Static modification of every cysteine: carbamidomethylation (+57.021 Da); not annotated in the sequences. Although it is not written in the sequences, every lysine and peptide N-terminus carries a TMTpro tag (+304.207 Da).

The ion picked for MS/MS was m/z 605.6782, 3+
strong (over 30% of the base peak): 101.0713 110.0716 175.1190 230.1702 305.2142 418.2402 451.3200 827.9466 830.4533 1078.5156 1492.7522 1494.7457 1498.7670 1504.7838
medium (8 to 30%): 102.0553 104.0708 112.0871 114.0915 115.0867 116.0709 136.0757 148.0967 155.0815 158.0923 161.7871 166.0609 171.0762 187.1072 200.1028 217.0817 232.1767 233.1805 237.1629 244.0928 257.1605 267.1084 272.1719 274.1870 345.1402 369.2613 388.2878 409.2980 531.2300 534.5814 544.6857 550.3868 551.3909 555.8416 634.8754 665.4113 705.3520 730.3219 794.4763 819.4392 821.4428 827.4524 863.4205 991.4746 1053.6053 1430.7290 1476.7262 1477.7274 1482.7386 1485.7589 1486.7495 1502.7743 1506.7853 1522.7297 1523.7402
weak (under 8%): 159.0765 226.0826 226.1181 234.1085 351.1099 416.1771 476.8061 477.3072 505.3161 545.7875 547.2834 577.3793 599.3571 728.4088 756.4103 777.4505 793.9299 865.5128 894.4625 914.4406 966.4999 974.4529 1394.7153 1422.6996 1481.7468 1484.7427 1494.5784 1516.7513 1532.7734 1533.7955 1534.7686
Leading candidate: KSQGTSAEGSVR, 99%
Chemical formula: C63[13C]14H133N19[15N]4O26
Calculated monoisotopic mass: 1814.0143 Da
Share of listed intensity explained: 28%
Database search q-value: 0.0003
Protein: Golgin subfamily A member 3 (GOLGA3, Q08378)
Precursor neutral mass: 1814.013 Da
Identified fragments:
ion	m/z
y1	175.1190
y2	274.1870
y4	418.2402
y5	547.2834
y7	705.3520
y9	863.4205
y10	991.4746
y11	1078.5156
b1++	369.2613
b3++	476.8061
b4++	505.3161
b5++	555.8416
b6++	599.3571
b7++	634.8754
y1-NH3	158.0923
y2-NH3	257.1605
y10-NH3	974.4529
int SAEG	345.1402
imm(Q)	101.0713
imm(E)	102.0553
imm(R-NH3)	112.0871
tag ion	305.2142
b3++ iso1	477.3072

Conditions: Sample from Homo sapiens. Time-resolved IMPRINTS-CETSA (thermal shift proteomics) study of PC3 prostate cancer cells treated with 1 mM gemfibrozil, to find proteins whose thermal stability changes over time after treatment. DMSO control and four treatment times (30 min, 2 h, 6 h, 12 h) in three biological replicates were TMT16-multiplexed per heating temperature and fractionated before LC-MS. Sample conditions: strain: PC3; fraction: 12. Protease for the digest: trypsin. MS2 spectra: HCD, acquired on Q Exactive.